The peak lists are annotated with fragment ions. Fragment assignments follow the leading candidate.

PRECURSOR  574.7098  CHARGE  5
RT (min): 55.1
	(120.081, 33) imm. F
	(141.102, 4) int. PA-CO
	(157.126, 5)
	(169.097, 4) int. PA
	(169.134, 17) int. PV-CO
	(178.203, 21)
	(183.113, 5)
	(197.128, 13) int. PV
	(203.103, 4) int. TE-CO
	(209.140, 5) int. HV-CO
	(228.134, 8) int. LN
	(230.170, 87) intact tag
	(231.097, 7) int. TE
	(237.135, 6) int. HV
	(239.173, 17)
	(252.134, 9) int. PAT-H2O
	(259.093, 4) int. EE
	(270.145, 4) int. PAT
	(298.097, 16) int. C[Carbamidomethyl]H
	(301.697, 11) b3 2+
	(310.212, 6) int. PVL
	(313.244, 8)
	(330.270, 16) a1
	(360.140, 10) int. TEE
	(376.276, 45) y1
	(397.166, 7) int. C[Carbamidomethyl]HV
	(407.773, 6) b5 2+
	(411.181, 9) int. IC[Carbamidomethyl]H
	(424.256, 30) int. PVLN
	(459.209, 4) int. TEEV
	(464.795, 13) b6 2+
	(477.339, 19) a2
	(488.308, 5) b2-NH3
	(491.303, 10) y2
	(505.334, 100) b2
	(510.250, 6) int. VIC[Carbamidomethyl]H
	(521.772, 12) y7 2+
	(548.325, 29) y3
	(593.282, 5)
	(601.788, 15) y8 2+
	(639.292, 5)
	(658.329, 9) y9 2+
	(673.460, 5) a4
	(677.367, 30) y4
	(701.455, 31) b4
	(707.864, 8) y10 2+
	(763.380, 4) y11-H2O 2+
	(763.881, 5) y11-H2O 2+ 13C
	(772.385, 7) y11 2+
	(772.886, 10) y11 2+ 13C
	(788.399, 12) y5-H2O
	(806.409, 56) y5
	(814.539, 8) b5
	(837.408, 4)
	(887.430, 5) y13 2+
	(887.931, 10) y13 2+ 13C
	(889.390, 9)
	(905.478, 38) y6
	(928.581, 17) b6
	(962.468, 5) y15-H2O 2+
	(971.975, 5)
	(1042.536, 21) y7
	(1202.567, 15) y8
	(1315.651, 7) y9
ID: K[TMT6plex]FPVLNPATEEVIC[Carbamidomethyl]HVEEGDK[TMT6plex] (confidence 85%); or [TMT6plex]-KFPVLNPATEEVIC[Carbamidomethyl]HVEEGDK[TMT6plex] (confidence 15%)
Too few site-determining ions to place the modification firmly.
PTMs: a TMT 6/10/11-plex tag on K1, carbamidomethylation on C14 and a TMT 6/10/11-plex tag on K21
Elemental formula: C122[13C]8H207N29[15N]2O39S
Intensity explained: 91%
Bonds covered: 17 of 20
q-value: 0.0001
Observed mass: 2868.513 Da
Order not fixed by the main ion series: K1-F2, P7-A8, T9-E10

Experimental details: Sampled organism(s): Mus musculus. Conditions of this sample: run type: fraction series; material: liver; genotype: Hlcs floxed; time: 24 h fasted; tmt mix: eGFP-injected control and iCre-injected Hlcs liver knockout; fraction: 2. The proteins underwent trypsin digestion. Recorded with HCD fragmentation (instrument: Orbitrap Fusion Lumos).